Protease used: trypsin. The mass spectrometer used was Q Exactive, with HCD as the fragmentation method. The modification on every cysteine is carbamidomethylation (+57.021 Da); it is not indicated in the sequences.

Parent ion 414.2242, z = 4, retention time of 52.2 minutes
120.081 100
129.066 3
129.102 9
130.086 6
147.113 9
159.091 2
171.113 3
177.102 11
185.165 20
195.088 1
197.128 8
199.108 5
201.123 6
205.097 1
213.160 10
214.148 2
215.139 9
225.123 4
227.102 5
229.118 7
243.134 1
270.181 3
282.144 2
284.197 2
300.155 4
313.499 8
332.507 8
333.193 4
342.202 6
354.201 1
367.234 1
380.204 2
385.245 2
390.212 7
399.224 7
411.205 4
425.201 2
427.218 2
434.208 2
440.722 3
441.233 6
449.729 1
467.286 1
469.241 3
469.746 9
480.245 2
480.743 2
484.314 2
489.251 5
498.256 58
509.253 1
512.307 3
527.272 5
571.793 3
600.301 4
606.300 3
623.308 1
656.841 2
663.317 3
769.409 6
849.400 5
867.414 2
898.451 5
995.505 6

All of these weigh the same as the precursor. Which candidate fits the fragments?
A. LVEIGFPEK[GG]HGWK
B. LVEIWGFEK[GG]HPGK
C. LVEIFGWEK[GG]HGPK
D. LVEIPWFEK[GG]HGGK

Chosen: A (LVEIGFPEK[GG]HGWK). Matched b and y ions stand at 18 for A, 5 for B, 8 for C and 6 for D.

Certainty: firm, 99%
Identified fragments:
y1 +K: 147.11
y2 +W: 333.19
y3 +G: 390.21
y4 +H: 527.27
y5 +K[GG]: 769.41
y6 +E: 898.45
y6^2+: 449.73
y6^3+: 300.16
y7 +P: 995.51
y7^2+: 498.26
y7^3+: 332.51
y8^2+ +F: 571.79
y9^2+ +G: 600.30
y10^2+ +I: 656.84
b2 +LV: 213.16
b3 +E: 342.20
b5 +IG: 512.31
b11^3+: 441.23
y1-H2O: 129.10
y1-NH3: 130.09
y6-H2O^2+: 440.72
y7-H2O^2+: 489.25
a2: 185.17
a5: 484.31
internal-IG: 171.11
internal-GF-CO: 177.10
internal-HG: 195.09
internal-PE-CO: 199.11
internal-VE-CO: 201.12
internal-GF: 205.10
internal-EI-CO: 215.14
internal-EI-H2O: 225.12
internal-PE: 227.10
internal-VE: 229.12
internal-EI: 243.13
internal-K[GG]H: 380.20
internal-VEIG: 399.22
internal-PEK[GG]: 469.24
internal-PEK[GG]H: 606.30
internal-K[GG]HGW: 623.31
internal-PEK[GG]HG: 663.32
internal-PEK[GG]HGW: 849.40
imm. F: 120.08
imm. W: 159.09